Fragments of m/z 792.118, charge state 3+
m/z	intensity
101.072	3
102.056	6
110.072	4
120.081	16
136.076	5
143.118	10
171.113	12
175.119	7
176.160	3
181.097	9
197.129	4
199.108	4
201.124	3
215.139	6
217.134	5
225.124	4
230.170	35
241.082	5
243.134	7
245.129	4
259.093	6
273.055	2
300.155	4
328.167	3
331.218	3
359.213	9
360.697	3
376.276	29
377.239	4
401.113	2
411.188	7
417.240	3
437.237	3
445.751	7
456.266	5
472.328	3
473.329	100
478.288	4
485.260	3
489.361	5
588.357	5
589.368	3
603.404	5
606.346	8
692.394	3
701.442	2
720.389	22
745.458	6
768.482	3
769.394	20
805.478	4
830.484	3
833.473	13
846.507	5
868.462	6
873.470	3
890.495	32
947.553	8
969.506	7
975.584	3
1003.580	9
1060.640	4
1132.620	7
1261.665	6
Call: [+229.1629]-FTQNLGLEELGIELDPK[+229.1629] (99%)
Mods: a TMT 6/10/11-plex tag on the N-terminus and a TMT 6/10/11-plex tag on K17
Formula: C102[13C]8H178N22[15N]2O33
Share of listed intensity explained: 69%
Bonds covered: 14 of 16
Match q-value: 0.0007
Specificity: one end was not made by the enzyme
Fragment matches:
- 376.276: y1 +K[+229.1629]
- 473.329: y2 +P
- 588.357: y3 +D
- 701.442: y4 +L
- 830.484: y5 +E
- 377.239: b1 +[+229.1629]-F
- 478.288: b2 +T
- 606.346: b3 +Q
- 720.389: b4 +N
- 833.473: b5 +L
- 890.495: b6 +G
- 1003.580: b7 +L
- 1132.620: b8 +E
- 1261.665: b9 +E
- 873.470: b6-NH3
- 692.394: a4
- 805.478: a5
- 975.584: a7
- 143.118: LG-CO internal
- 171.113: LG internal
- 215.139: LE-CO internal
- 225.124: LE-H2O internal
- 241.082: EE-H2O internal
- 243.134: LE internal
- 259.093: EE internal
- 300.155: GLE internal
- 485.260: LEEL internal
- 101.072: immonium Q
- 102.056: immonium E
- 120.081: immonium F
- 230.170: whole tag

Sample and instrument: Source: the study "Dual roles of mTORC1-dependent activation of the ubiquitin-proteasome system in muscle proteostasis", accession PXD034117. Organism(s): Mus musculus. Conditions of this sample: material: skeletal muscle. Proteolytic enzyme: trypsin. Acquisition was done on Q Exactive HF.